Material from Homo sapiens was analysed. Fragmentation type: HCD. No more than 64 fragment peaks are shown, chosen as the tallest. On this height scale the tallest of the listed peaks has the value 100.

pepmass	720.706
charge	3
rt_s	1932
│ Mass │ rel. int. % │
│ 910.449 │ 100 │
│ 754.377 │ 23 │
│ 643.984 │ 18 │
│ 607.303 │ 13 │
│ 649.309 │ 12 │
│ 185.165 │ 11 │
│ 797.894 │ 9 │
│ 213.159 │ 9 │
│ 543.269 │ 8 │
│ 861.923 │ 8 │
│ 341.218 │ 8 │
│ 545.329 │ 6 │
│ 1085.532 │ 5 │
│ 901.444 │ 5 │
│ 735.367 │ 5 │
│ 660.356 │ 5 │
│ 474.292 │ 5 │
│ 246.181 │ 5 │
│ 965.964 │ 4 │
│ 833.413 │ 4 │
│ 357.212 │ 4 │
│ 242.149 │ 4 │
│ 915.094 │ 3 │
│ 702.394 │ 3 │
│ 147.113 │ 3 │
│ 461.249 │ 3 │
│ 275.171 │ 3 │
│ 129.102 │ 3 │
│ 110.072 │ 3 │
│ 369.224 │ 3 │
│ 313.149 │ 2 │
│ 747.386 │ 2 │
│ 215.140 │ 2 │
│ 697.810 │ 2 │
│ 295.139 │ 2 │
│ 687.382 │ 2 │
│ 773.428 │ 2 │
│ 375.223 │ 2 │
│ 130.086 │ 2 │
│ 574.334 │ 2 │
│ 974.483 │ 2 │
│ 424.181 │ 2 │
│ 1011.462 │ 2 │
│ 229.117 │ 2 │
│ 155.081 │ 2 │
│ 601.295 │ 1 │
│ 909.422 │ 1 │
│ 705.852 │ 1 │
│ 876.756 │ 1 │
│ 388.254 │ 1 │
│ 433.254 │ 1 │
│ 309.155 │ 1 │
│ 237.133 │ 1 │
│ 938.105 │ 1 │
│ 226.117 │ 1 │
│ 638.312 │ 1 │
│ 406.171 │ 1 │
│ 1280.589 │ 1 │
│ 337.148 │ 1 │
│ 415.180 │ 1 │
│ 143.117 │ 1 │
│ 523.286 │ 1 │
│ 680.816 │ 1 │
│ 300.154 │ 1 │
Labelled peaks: 369.224 y(3) +PPR, 1085.532 y(10), 543.269 y(10)(2+), 649.309 y(12)(2+) +PD, 705.852 y(13)(2+) +L, 754.377 y(14)(2+) +P, 797.894 y(15)(2+) +S, 833.413 y(16)(2+) +A, 861.923 y(17)(2+) +G, 910.449 y(18)(2+) +P, 607.303 y(18)(3+), 974.483 y(19)(2+) +Q, 213.159 b(2) +VL, 341.218 b(3) +Q, 1280.589 y(12)-NH3, 901.444 y(18)-H2O(2+), 965.964 y(19)-NH3(2+), 185.165 a(2), 155.081 int(PG), 226.117 int(QP), 242.149 int(LQ), 313.149 int(PGAS), 523.286 int(PGASPL)
First choice: VLQPGASPLPDGESEASRPPR
Match confidence: 99%
Not ruled out: none
Mods: none | Chemical formula: C92H150N28O32 | Backbone bonds with an ion: 10 of 20 | Observed mass: 2159.096 Da | Residues whose order the peaks leave open: V1-L2, P10-D11, G12-R18, P19-R21